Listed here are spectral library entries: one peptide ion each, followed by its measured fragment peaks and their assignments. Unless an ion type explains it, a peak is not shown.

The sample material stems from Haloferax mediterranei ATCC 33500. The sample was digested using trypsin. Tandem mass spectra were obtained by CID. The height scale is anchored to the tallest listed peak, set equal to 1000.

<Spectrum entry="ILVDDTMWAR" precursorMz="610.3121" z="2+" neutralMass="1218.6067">
<msms>
  <ion mz="72.0800" intensity="401" annotation="immonium V"/>
  <ion mz="86.0952" intensity="1000" annotation="immonium L/I"/>
  <ion mz="175.1171" intensity="53" annotation="y1"/>
  <ion mz="199.1806" intensity="674" annotation="a2"/>
  <ion mz="215.1004" intensity="48" annotation="internal-VD"/>
  <ion mz="227.1758" intensity="575" annotation="b2"/>
  <ion mz="432.2335" intensity="82" annotation="y3"/>
  <ion mz="553.7624" intensity="82" annotation="y9^2"/>
  <ion mz="664.3272" intensity="46" annotation="y5"/>
  <ion mz="779.3472" intensity="59" annotation="y6"/>
  <ion mz="894.3754" intensity="169" annotation="y7"/>
  <ion mz="993.4446" intensity="474" annotation="y8"/>
  <ion mz="1106.5149" intensity="32" annotation="y9"/>
</msms>
</Spectrum>
Estimated probability: 99%

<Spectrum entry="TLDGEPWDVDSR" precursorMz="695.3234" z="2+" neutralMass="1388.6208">
<msms>
  <ion mz="70.0634" intensity="142" annotation="immonium P"/>
  <ion mz="74.0608" intensity="47" annotation="a1"/>
  <ion mz="86.0966" intensity="103" annotation="immonium L/I"/>
  <ion mz="102.0541" intensity="115" annotation="immonium E"/>
  <ion mz="187.1442" intensity="480" annotation="a2"/>
  <ion mz="215.1379" intensity="517" annotation="b2"/>
  <ion mz="262.1494" intensity="204" annotation="y2"/>
  <ion mz="284.0884" intensity="99" annotation="internal-DGE-18"/>
  <ion mz="302.0950" intensity="198" annotation="internal-DGE"/>
  <ion mz="330.1645" intensity="219" annotation="b3"/>
  <ion mz="377.1751" intensity="95" annotation="y3"/>
  <ion mz="437.7030" intensity="327" annotation="y7^2"/>
  <ion mz="498.2140" intensity="80" annotation="b5-18"/>
  <ion mz="516.2316" intensity="251" annotation="b5"/>
  <ion mz="686.3133" intensity="127" annotation="prec-18^2"/>
  <ion mz="874.4017" intensity="1000" annotation="y7"/>
  <ion mz="1003.4420" intensity="44" annotation="y8"/>
  <ion mz="1060.4602" intensity="68" annotation="y9"/>
  <ion mz="1175.4857" intensity="368" annotation="y10"/>
</msms>
</Spectrum>
Estimated probability: 90%

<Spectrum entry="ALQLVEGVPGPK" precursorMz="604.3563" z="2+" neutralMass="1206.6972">
<msms>
  <ion mz="72.0792" intensity="181" annotation="immonium V"/>
  <ion mz="84.0430" intensity="128" annotation="immonium E-18"/>
  <ion mz="86.0958" intensity="298" annotation="immonium L/I"/>
  <ion mz="101.0696" intensity="442" annotation="immonium Q"/>
  <ion mz="102.0538" intensity="117" annotation="immonium E"/>
  <ion mz="129.1010" intensity="106" annotation="y1-18"/>
  <ion mz="147.1112" intensity="80" annotation="y1"/>
  <ion mz="157.1313" intensity="235" annotation="a2"/>
  <ion mz="185.1275" intensity="306" annotation="b2"/>
  <ion mz="226.1526" intensity="35" annotation="y2-18"/>
  <ion mz="313.1860" intensity="1000" annotation="b3"/>
  <ion mz="398.2408" intensity="523" annotation="y4"/>
  <ion mz="426.2674" intensity="288" annotation="b4"/>
  <ion mz="503.2884" intensity="218" annotation="y10-18^2"/>
  <ion mz="512.2936" intensity="152" annotation="y10^2"/>
  <ion mz="525.3381" intensity="136" annotation="b5"/>
  <ion mz="554.3270" intensity="460" annotation="y6"/>
  <ion mz="595.3542" intensity="29" annotation="prec-18^2"/>
  <ion mz="595.8503" intensity="48" annotation="prec-17^2"/>
  <ion mz="626.3883" intensity="37" annotation="a6"/>
  <ion mz="654.3795" intensity="93" annotation="b6"/>
  <ion mz="683.3719" intensity="525" annotation="y7"/>
  <ion mz="711.4006" intensity="72" annotation="b7"/>
  <ion mz="782.4413" intensity="436" annotation="y8"/>
  <ion mz="793.4474" intensity="29" annotation="b8-17"/>
  <ion mz="810.4714" intensity="57" annotation="b8"/>
  <ion mz="895.5189" intensity="483" annotation="y9"/>
  <ion mz="1006.5654" intensity="45" annotation="y10-17"/>
  <ion mz="1023.5758" intensity="76" annotation="y10"/>
  <ion mz="1024.5873" intensity="86" annotation="y10 isotope"/>
</msms>
</Spectrum>
Estimated probability: 99%